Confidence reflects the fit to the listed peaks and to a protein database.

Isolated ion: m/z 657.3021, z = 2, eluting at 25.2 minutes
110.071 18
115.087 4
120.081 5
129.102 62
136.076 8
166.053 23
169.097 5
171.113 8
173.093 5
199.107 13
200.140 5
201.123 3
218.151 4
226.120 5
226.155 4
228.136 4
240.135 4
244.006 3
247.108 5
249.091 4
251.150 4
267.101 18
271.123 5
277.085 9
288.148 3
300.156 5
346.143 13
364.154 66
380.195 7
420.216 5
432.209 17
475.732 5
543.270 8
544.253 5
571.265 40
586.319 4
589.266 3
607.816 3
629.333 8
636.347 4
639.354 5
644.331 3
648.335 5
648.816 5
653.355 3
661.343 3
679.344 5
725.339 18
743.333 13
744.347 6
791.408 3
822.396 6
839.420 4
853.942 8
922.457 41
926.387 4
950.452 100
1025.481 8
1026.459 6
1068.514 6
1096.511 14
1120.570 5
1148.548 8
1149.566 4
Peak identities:
166.053: y1
267.101: y2
364.154: y3
589.266: y5
743.333: y7
1026.459: y10
288.148: b2
571.265: b5
725.339: b7
822.396: b8
950.452: b9
475.732: b9(2+)
1148.548: b11
249.091: y2-18
300.156: y3-64
346.143: y3-18
679.344: y7-64
271.123: b2-17
543.270: a5
922.457: a9
171.113: PT-28 internal
199.107: PT internal
226.120: PQ internal
380.195: PGPQ internal
Candidates:
- MRGPEPGPQPTM(+15.99), high, 99%
Molecular formula: C54H88N16O18S2 | Monoisotopic mass: 1312.5904 Da | Backbone bonds with an ion: 7 of 11 | Precursor neutral mass: 1312.590 Da

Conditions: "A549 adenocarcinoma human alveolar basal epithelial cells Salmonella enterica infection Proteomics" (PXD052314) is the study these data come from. The study's record names Escherichia coli and Homo sapiens. The sample: strain: A549; material: cells. The peptides went into the measurement without being digested by a protease. The fragmentation method was HCD, and the measurements were made on Orbitrap Exploris 480.